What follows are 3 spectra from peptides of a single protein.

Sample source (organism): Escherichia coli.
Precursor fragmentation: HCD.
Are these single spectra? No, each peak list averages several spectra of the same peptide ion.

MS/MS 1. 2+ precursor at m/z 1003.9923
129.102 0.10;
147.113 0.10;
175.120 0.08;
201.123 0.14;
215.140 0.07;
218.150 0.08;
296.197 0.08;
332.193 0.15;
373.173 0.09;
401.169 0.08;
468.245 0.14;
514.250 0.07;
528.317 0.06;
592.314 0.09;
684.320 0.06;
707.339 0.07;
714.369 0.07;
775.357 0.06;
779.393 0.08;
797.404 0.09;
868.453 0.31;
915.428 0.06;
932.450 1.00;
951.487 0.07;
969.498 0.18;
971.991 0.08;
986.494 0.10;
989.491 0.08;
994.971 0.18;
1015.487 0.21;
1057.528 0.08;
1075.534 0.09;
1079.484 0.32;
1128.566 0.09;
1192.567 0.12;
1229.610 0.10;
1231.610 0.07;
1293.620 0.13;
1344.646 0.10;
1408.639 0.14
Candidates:
  LSLGDLDTLM[Oxidation]PQDM[Oxidation]INAK (prob. 0.99)
Assignments: y8 932.450, y9 1079.484, y8-CH4SO 868.453, y9-CH4SO 1015.487, y3 332.193, b5-H2O 468.245, y12 1408.639, b2 201.123, y11 1293.620, y10 1192.567, y11-CH4SO 1229.610, y12-CH4SO 1344.646, y1-H2O 129.102, y1 147.113, b8-H2O 797.404, y5 592.314, internal SLGD 373.173, b10 1075.534, y10-CH4SO 1128.566, y2 218.150, b3-H2O 296.197, b10-H2O 1057.528, parent-CH4SO 2+ 971.991, internal GDLD 401.169, y6 707.339, internal TL 215.140, b7 714.369, y8-NH3 915.428, y5-CH4SO 528.317

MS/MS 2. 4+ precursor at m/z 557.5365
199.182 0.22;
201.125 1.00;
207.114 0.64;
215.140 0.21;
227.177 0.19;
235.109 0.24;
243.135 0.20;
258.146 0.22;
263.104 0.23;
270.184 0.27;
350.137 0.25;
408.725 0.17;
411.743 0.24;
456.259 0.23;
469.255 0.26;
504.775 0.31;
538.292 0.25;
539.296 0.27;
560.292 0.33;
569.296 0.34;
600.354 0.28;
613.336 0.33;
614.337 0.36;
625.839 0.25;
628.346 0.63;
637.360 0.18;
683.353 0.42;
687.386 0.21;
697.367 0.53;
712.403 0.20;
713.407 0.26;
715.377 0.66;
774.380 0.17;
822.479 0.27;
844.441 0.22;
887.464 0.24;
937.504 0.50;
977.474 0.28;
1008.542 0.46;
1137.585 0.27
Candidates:
  LRGETASFDIEAN[Deamidated]GKVYVEK (prob. 0.99)
Assignments: b7 715.377, internal SF-CO 207.114, b6 628.346, b7-H2O 697.367, y8 937.504, y9 1008.542, y12 2+ 683.353, y10 2+ 569.296, y10-H2O 2+ 560.292, y9 2+ 504.775, a6 600.354, b9 977.474, y10 1137.585, y7 822.479, b5-H2O 539.296, y8 2+ 469.255, internal SFD 350.137, y11 2+ 625.839, y4 538.292, y7 2+ 411.743, internal SF 235.109, internal FD 263.104, b4 456.259, b8-H2O 844.441, y2-H2O 258.146, a7 687.386, internal IE-CO 215.140, internal IE 243.135, y5 637.360

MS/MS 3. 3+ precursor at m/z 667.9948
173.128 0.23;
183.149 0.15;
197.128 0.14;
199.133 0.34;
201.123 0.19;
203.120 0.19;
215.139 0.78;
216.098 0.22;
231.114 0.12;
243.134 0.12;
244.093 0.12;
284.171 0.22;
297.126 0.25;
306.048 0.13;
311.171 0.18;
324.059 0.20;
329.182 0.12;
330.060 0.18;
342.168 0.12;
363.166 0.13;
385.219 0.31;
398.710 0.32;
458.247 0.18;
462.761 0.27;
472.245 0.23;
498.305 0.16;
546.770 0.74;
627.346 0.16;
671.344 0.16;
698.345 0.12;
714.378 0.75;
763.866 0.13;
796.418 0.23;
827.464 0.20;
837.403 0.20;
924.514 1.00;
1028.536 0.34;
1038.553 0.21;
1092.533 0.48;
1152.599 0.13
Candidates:
  LSQFMDQNNPLSEITHK (prob. 0.99)
Assignments: y8 924.514, internal IT 215.139, y6 714.378, y3 385.219, y8 2+ 462.761, a2 173.128, internal SQ 216.098, y2 284.171, y9 1038.553, y7 827.464, y14 2+ 837.403, b2 201.123, b3-H2O 311.171, y5 627.346, y4 498.305, internal IT-H2O 197.128, y10 1152.599, y13 2+ 763.866, internal SQF 363.166, internal DQ 244.093, internal EI 243.134, b3 329.182, y12 2+ 698.345

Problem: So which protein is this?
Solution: DNA-directed RNA polymerase subunit beta (rpoB, P0A8V2).

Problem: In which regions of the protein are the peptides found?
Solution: LRGETASFDIEANGKVYVEK (246-265), LSLGDLDTLMPQDMINAK (479-496), LSQFMDQNNPLSEITHK (511-527).

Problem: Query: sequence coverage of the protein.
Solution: Sequence coverage: 55/1342 residues, 4%.